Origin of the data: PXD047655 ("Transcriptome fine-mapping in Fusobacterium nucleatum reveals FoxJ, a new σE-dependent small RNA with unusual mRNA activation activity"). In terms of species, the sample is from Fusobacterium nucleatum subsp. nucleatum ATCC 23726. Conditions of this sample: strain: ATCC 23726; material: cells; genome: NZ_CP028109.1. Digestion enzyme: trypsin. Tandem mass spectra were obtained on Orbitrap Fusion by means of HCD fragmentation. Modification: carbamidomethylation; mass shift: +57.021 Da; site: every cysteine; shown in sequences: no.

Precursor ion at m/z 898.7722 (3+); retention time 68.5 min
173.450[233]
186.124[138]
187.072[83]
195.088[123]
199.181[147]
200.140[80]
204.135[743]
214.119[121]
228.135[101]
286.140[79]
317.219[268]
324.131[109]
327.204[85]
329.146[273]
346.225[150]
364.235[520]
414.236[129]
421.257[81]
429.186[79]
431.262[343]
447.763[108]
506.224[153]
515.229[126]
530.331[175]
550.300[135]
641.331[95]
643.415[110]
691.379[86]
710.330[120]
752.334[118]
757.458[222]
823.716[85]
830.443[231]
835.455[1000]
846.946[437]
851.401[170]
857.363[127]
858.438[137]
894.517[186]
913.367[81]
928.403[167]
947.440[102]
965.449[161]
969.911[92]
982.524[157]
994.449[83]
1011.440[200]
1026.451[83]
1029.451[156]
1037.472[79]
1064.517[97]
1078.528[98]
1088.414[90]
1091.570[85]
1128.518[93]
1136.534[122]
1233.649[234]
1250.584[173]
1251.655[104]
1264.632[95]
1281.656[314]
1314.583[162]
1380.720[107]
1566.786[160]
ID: LIHGECM[Oxidation]ATVGEVGNSEHNLVNIGK
How sure: about even, 50%
Alternative assignments: LIHGECM[Oxidation]ATVGEVGNSEHNLVNLGK - about even, 50%
Precursor neutral mass: 2693.295 Da
Peaks accounted for, assuming the first: y2+ at 204.14, y3+ at 317.22, y4+ at 431.26, y5+ at 530.33, y6+ at 643.42, y7+ at 757.46, y8+ at 894.52, y8++ at 447.76, y12+ at 1281.66, y12++ at 641.33, y13+ at 1380.72, y15+ at 1566.79, b3+ at 364.24, b4+ at 421.26, b5+ at 550.30, b6+ at 710.33, b7+ at 857.36, b7++ at 429.19, b8+ at 928.40, b9+ at 1029.45, b9++ at 515.23, b10+ at 1128.52, b12+ at 1314.58, b19++ at 1026.45, y2-H2O+ at 186.12, y4-NH3+ at 414.24, y12-NH3+ at 1264.63, b3-H2O+ at 346.23, b9-CH4SO+ at 965.45, b9-H2O+ at 1011.44, b9-H2O++ at 506.22, b10-CH4SO+ at 1064.52, b12-CH4SO+ at 1250.58, a2+ at 199.18, int GE at 187.07, int HG at 195.09, int NL-CO at 200.14, int VN at 214.12, int NL at 228.14, int VGE at 286.14, int HGE at 324.13, int NLV at 327.20